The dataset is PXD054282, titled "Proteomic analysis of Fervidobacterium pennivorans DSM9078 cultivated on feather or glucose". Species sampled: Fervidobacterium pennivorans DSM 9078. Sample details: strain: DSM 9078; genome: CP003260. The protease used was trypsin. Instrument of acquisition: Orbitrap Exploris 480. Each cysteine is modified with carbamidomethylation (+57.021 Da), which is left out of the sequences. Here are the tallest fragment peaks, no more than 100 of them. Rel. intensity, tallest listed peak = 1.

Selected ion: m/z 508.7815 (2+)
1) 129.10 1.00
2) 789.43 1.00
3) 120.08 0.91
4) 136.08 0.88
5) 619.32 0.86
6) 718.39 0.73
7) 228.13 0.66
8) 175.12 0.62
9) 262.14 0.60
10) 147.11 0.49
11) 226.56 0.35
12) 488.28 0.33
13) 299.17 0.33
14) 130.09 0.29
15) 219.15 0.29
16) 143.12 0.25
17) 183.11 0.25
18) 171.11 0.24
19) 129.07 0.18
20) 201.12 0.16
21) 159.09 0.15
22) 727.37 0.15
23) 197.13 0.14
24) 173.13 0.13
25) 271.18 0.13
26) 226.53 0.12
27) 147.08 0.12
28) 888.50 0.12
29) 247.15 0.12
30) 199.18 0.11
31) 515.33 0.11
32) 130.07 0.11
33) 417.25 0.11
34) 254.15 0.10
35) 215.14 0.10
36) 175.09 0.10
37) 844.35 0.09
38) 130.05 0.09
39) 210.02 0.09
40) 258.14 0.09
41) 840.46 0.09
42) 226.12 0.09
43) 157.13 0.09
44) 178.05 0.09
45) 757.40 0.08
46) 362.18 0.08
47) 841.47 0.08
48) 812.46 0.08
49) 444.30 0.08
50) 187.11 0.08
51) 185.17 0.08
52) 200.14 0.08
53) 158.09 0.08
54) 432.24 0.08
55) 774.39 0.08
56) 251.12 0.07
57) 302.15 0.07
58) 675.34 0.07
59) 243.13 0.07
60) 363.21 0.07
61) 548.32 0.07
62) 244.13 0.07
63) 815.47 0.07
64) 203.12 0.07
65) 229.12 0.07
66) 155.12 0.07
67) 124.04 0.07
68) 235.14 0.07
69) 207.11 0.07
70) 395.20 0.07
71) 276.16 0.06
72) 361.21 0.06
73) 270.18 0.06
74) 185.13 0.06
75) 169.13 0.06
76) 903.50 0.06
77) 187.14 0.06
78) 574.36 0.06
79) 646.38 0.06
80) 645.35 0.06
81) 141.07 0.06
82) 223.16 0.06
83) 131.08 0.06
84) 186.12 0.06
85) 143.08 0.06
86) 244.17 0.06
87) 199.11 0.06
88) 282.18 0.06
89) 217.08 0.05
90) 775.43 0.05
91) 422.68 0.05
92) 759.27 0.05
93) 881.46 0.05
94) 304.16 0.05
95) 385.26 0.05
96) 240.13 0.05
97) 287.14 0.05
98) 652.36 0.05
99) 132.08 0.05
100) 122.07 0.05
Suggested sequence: GAVAVMALER, probability 0.99
Modifications: none | Molecular formula: C43H77N13O13S | Monoisotopic mass: 1015.5485 Da | Backbone bonds with an ion: 8 of 9 | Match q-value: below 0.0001 | Source protein: Pyridoxal 5'-phosphate synthase subunit PdxS (pdxS, H9UEX8) | Cleavage: one end was not made by the enzyme
Labelled peaks: y7 at 789.43, y5 at 619.32, y6 at 718.39, b3 at 228.13, y1 at 175.12, y4 at 488.28, b4 at 299.17, b2 at 129.07, a4 at 271.18, y8 at 888.50, y3 at 417.25, a3 at 200.14, y1-NH3 at 158.09, internal AVM at 302.15, internal VAV at 270.18, y2 at 304.16, y2-NH3 at 287.14